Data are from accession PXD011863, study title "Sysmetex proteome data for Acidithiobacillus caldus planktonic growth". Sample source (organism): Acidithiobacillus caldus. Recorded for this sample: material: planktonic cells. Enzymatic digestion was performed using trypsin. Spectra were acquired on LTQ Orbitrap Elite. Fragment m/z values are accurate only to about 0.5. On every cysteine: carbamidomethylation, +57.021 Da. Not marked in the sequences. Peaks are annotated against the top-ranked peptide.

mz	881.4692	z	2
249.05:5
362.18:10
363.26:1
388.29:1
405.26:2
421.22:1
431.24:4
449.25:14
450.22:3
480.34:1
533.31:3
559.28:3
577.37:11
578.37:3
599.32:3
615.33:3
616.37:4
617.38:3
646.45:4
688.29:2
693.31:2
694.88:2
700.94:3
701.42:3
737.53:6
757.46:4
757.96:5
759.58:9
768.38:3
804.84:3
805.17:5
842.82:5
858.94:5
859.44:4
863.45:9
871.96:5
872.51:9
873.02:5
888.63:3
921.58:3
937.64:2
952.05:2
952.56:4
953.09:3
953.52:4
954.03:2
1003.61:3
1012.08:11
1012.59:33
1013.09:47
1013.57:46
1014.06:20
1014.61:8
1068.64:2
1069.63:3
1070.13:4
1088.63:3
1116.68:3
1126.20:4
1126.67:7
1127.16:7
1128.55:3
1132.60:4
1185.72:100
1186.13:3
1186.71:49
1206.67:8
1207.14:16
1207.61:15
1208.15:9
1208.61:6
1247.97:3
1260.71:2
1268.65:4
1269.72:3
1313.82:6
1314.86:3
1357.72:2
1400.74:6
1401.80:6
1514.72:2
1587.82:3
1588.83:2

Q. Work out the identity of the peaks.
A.
- 405.26: y_3 +MVR
- 533.31: y_4 +Q
- 759.58: y_6 +LL
- 888.63: y_7 +E
- 1185.72: y_10 +PAE
- 1313.82: y_11 +K
- 1400.74: y_12 +S
- 700.94: y_12^2
- 757.46: y_13^2 +I
- 249.05: b_2 +[-17.0265]-QH
- 362.18: b_3 +I
- 449.25: b_4 +S
- 577.37: b_5 +K
- 1003.61: b_9
- 1116.68: b_10 +L
- 1357.72: b_12 +LQ
- 1587.82: b_14 +MV
- 388.29: y_3-NH3
- 431.24: b_4-H2O
- 559.28: b_5-H2O
- 872.51: precursor-H2O^2
- 363.26: b_3 13C
- 450.22: b_4 13C
- 578.37: b_5 13C
- 1314.86: y_11 13C
- 1401.80: y_12 13C
- 1588.83: b_14 13C

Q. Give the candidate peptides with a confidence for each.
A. [-17.0265]-QHISKPAEELLQMVR, probability 99%

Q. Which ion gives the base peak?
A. m/z 1185.72 is assigned as y_10, that is, the last 10 residues (PAEELLQMVR), charge 1+.